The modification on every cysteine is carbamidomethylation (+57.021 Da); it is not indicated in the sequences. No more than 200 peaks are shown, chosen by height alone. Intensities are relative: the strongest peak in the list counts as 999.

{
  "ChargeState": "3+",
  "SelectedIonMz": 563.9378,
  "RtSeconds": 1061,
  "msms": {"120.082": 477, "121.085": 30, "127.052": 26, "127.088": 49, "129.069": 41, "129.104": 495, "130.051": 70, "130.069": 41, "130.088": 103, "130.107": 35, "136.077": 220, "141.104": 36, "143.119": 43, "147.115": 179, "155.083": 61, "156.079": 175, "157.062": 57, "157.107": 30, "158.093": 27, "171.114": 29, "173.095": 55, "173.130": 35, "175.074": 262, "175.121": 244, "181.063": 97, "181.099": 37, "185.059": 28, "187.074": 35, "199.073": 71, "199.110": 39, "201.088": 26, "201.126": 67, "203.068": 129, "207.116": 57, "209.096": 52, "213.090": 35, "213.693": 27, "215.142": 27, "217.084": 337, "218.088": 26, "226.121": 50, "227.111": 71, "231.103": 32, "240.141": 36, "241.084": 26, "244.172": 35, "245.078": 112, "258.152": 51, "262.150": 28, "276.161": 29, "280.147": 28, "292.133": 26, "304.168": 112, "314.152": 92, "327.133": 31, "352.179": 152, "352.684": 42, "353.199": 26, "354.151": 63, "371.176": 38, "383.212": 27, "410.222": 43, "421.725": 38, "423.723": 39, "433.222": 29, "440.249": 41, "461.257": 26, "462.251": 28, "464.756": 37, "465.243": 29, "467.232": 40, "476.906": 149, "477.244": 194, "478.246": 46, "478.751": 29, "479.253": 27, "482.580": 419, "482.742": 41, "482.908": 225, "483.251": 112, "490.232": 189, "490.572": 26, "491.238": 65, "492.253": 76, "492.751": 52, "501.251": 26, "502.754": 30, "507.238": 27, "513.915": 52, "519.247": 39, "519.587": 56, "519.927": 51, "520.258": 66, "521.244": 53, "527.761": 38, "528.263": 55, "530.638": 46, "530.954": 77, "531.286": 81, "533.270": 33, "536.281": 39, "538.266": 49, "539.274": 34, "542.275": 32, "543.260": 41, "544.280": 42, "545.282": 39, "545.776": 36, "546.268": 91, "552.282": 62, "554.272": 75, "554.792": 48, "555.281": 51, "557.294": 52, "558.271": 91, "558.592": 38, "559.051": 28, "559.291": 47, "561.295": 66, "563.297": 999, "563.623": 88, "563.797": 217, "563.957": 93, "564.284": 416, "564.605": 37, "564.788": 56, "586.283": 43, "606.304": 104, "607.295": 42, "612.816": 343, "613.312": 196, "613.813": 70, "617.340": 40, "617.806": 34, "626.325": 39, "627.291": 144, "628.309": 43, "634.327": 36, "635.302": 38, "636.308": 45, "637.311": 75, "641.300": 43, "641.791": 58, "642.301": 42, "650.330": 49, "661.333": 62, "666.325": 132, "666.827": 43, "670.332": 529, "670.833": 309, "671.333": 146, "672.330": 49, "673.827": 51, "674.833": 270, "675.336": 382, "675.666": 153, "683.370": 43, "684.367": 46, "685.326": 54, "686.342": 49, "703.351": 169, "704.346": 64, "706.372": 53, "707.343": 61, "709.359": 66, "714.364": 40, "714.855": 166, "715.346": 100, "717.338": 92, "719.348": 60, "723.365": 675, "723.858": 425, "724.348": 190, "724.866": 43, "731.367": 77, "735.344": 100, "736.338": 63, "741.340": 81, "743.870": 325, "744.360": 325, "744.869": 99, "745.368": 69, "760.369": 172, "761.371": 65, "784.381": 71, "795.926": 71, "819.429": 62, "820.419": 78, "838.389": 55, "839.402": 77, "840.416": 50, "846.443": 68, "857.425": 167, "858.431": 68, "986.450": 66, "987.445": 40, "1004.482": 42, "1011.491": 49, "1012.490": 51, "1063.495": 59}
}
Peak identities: 158.093 [y1-NH3] | 175.121 [y1] | 217.084 [a2] | 218.088 [a2 isotope] | 245.078 [b2] | 304.168 [y2] | 314.152 [y5^2+] | 371.176 [y6^2+] | 482.580 [y12^3+] | 490.232 [y4] | 491.238 [y4 isotope] | 558.271 [p-NH3^3+] | 617.806 [y10-NH3^2+] | 627.291 [y5] | 666.325 [b6] | 674.833 [y11^2+] | 675.336 [y11^2+ isotope] | 714.364 [y12-H2O^2+] | 714.855 [y12-NH3^2+] | 723.365 [y12^2+] | 741.340 [y6] | 1063.495 [b9]
Candidate: DEPPRAPWNHGEER (0.99)
Elemental formula: C72H104N24O24 | Monoisotopic mass: 1688.7655 Da | Intensity explained: 20% | Bond coverage: 8 of 13 | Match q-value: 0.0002 | Protein's organism: Homo sapiens

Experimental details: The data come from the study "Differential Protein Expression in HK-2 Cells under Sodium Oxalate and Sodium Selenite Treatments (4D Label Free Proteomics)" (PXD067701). The sample is from Homo sapiens. Conditions of this sample: strain: HK-2; material: cells. The protease used was trypsin. Instrument: Q Exactive, HCD.